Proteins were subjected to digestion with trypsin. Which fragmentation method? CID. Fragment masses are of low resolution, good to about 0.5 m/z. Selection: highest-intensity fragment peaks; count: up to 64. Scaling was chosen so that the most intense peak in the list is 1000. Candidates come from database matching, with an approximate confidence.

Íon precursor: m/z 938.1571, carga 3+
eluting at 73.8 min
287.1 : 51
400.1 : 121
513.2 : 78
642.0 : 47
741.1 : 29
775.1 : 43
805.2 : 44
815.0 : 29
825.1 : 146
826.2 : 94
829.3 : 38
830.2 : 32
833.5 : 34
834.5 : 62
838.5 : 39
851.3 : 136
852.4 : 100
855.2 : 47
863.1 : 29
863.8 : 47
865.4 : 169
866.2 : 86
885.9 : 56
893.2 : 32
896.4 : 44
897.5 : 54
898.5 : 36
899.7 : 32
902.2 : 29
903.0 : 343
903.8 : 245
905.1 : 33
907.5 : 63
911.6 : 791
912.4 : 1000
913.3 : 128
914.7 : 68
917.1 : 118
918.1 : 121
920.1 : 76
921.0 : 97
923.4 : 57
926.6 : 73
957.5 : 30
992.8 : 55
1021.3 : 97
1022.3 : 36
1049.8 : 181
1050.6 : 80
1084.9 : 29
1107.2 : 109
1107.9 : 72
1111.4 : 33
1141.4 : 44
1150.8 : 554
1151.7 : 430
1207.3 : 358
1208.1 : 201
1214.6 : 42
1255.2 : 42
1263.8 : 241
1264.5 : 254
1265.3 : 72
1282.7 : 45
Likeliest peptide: (cam)-TQLISDGGIFDQVVSTGGGGHVQLLTR
Conf.: unlikely
Other contenders: none found
Neutral mass: 2811.449 Da
Interpreted peaks:
287.1 : 51 b2
400.1 : 121 b3
513.2 : 78 b4
642.0 : 47 y13^2+
741.1 : 29 y15^2+
775.1 : 43 unassigned
805.2 : 44 unassigned
815.0 : 29 unassigned
825.1 : 146 unassigned
826.2 : 94 unassigned
829.3 : 38 b8
830.2 : 32 unassigned
833.5 : 34 unassigned
834.5 : 62 unassigned
838.5 : 39 unassigned
851.3 : 136 unassigned
852.4 : 100 unassigned
855.2 : 47 unassigned
863.1 : 29 unassigned
863.8 : 47 unassigned
865.4 : 169 unassigned
866.2 : 86 unassigned
885.9 : 56 unassigned
893.2 : 32 unassigned
896.4 : 44 unassigned
897.5 : 54 unassigned
898.5 : 36 unassigned
899.7 : 32 unassigned
902.2 : 29 unassigned
903.0 : 343 unassigned
903.8 : 245 unassigned
905.1 : 33 unassigned
907.5 : 63 unassigned
911.6 : 791 unassigned
912.4 : 1000 unassigned
913.3 : 128 unassigned
914.7 : 68 unassigned
917.1 : 118 b18^2+
918.1 : 121 unassigned
920.1 : 76 unassigned
921.0 : 97 unassigned
923.4 : 57 unassigned
926.6 : 73 unassigned
957.5 : 30 unassigned
992.8 : 55 y19^2+
1021.3 : 97 y20^2+
1022.3 : 36 unassigned
1049.8 : 181 y21^2+
1050.6 : 80 unassigned
1084.9 : 29 unassigned
1107.2 : 109 y22^2+
1107.9 : 72 unassigned
1111.4 : 33 unassigned
1141.4 : 44 unassigned
1150.8 : 554 y23^2+
1151.7 : 430 unassigned
1207.3 : 358 y24^2+
1208.1 : 201 unassigned
1214.6 : 42 unassigned
1255.2 : 42 unassigned
1263.8 : 241 y25^2+
1264.5 : 254 unassigned
1265.3 : 72 unassigned
1282.7 : 45 y13